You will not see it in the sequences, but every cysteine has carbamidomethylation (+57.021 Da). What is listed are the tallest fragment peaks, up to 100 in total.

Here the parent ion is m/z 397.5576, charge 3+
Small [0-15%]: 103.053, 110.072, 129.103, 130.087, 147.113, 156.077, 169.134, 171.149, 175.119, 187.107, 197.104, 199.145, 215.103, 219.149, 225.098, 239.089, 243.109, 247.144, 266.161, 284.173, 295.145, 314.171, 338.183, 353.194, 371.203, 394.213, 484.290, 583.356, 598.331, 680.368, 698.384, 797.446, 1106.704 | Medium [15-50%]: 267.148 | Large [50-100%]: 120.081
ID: FFVVDVLSHK
ID confidence: 99%
Modifications: none | Elemental formula: C58H87N13O14 | Bond coverage: 8 of 9 | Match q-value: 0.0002 | Source protein: MIP05510p (CG12973, Q9VP43) | Position in protein: 1424-1433 | Neutral mass: 1189.651 Da | Order taken from the database: none
Peaks accounted for:
m/z 147.113: y1
m/z 284.173: y2
m/z 371.203: y3
m/z 484.290: y4
m/z 583.356: y5
m/z 698.384: y6
m/z 797.446: y7
m/z 295.145: b2
m/z 394.213: b3
m/z 129.103: y1-H2O
m/z 130.087: y1-NH3
m/z 266.161: y2-H2O
m/z 353.194: y3-H2O
m/z 680.368: y6-H2O
m/z 267.148: a2
m/z 171.149: internal VV-CO
m/z 187.107: internal VD-CO
m/z 197.104: internal SH-CO
m/z 199.145: internal VV
m/z 215.103: internal VD
m/z 219.149: internal FV-CO
m/z 225.098: internal SH
m/z 247.144: internal FV
m/z 314.171: internal VVD
m/z 338.183: internal LSH
m/z 110.072: imm H
m/z 120.081: imm F

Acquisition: This one is from Drosophila melanogaster. The sample: strain: w1118; material: sperm from seminal vesicles; time: 7 days old; medium: cornmeal medium. Digest: trypsin. Measurements were performed with Q Exactive as the instrument.